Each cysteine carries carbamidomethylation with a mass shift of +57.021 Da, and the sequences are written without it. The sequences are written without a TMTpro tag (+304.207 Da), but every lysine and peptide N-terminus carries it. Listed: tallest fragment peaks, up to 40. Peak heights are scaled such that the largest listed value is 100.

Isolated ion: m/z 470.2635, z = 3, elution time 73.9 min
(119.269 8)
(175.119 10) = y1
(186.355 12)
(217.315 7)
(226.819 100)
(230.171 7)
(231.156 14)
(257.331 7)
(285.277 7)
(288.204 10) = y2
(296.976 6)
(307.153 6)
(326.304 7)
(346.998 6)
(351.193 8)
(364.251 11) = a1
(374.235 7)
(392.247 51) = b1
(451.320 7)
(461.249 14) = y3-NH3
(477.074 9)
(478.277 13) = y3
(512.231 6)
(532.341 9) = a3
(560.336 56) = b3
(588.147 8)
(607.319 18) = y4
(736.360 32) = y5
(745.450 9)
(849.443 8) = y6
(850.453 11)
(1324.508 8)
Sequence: SPAIEEW(kyn)LR (prob. 90%)
Calculated mass: 1407.7683 Da | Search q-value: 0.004 | Neutral mass: 1407.769 Da

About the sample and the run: For digestion, trypsin was used. Instrument used: Orbitrap Fusion Lumos.